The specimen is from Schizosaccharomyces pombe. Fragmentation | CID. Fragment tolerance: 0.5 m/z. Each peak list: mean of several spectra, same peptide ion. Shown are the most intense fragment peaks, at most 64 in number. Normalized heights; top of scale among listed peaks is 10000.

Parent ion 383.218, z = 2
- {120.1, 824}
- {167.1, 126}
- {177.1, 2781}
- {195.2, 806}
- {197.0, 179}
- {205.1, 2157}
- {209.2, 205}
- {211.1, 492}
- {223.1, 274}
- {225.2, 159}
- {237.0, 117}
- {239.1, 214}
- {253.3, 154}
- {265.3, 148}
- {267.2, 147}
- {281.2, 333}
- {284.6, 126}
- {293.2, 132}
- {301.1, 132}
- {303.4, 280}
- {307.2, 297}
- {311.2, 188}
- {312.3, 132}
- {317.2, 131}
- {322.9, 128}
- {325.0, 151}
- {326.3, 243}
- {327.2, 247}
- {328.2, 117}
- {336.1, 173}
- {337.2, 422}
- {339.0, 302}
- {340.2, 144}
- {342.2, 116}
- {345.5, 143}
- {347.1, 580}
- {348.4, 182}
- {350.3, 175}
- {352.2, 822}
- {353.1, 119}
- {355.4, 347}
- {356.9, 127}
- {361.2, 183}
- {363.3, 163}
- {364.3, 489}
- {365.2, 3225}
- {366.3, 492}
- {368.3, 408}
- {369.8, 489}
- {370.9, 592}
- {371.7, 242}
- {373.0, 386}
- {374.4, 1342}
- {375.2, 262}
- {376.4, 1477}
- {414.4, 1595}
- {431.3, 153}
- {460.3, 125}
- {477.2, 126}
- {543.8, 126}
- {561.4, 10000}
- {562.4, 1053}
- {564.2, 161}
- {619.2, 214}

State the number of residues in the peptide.
7 residues in total.

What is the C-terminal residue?
Residue: lysine (K).

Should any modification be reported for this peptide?
No, nothing to report.

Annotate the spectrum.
{"414.4": "y4", "561.4": "y5 +F", "281.2": "y5^2", "205.1": "b2 +GF", "352.2": "b3 +F", "177.1": "a2", "374.4": "parent-H2O^2", "120.1": "imm(F)", "353.1": "b3 M+1", "562.4": "y5 M+1"}

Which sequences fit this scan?
GFFPGLK (highly likely, 85%)

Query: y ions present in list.
y4 and y5.

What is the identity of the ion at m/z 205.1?
m/z 205.1: b2, the first 2 residues (GF), charge 1+.